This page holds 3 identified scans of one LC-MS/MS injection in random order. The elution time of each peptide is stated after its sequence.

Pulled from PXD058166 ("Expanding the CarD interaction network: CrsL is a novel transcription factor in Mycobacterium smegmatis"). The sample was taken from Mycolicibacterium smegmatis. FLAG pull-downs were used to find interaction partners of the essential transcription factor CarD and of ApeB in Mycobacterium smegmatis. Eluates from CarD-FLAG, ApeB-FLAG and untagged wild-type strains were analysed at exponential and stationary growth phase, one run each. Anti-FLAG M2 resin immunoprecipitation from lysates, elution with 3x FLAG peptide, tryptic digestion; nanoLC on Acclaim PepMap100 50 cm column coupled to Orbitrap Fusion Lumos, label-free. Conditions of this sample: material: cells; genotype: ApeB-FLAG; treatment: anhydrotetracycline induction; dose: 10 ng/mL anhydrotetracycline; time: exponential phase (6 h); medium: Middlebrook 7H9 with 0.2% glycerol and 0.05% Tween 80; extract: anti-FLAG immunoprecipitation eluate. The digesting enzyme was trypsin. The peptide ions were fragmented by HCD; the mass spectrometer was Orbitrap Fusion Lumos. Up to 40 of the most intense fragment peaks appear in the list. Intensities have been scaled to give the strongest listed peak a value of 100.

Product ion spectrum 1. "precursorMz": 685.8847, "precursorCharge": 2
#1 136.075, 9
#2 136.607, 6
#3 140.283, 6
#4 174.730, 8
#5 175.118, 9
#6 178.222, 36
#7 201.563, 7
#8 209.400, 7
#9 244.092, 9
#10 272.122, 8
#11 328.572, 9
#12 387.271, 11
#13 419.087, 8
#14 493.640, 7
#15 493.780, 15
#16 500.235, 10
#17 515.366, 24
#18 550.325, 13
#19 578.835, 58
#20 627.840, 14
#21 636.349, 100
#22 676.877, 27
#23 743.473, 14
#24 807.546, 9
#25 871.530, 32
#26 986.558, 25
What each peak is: 175.118 is y1, 387.271 is y3, 515.366 is y4, 743.473 is y6, 871.530 is y7, 986.558 is y8, 493.780 is y8^2, 550.325 is y9^2, 578.835 is y10^2, 636.349 is y11^2, 272.122 is b3, 500.235 is b5, 627.840 is y11-NH3^2, 676.877 is p-H2O^2, 244.092 is int DQ
Best hit: VN[+0.9840]GLDQLDKLVR 99%
Retention time: 45.3 min

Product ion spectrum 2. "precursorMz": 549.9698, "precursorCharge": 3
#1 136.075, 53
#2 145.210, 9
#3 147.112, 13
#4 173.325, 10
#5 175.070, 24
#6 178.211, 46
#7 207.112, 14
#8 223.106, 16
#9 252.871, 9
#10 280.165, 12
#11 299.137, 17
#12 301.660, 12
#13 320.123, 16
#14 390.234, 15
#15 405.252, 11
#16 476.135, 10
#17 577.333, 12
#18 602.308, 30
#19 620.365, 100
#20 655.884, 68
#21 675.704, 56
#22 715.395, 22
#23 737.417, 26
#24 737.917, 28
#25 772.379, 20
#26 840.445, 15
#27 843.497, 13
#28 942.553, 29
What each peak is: 147.112 is y1, 390.234 is y4, 602.308 is y6, 301.660 is y6^2, 715.395 is y7, 942.553 is y9, 620.365 is y12^2, 655.884 is y13^2, 737.417 is y14^2, 175.070 is b2, 320.123 is b3-H2O, 136.075 is immonium Y, 737.917 is y14^2+i
Best hit: SSYAPTVVKLPDGSVK 99%
Retention time: 33.3 min

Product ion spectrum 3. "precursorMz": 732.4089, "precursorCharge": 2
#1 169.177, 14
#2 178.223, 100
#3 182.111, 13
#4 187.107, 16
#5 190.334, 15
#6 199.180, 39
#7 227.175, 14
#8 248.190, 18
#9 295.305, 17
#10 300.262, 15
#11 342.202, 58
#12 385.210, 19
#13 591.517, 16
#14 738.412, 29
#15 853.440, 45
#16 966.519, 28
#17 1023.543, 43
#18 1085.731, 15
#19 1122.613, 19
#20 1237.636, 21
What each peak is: 738.412 is y6, 853.440 is y7, 966.519 is y8, 1023.543 is y9, 1122.613 is y10, 1237.636 is y11, 227.175 is b2, 342.202 is b3, 199.180 is a2, 385.210 is int LDVG
Best hit: LLDVGLDYLSLSR 99%
Retention time: 64.5 min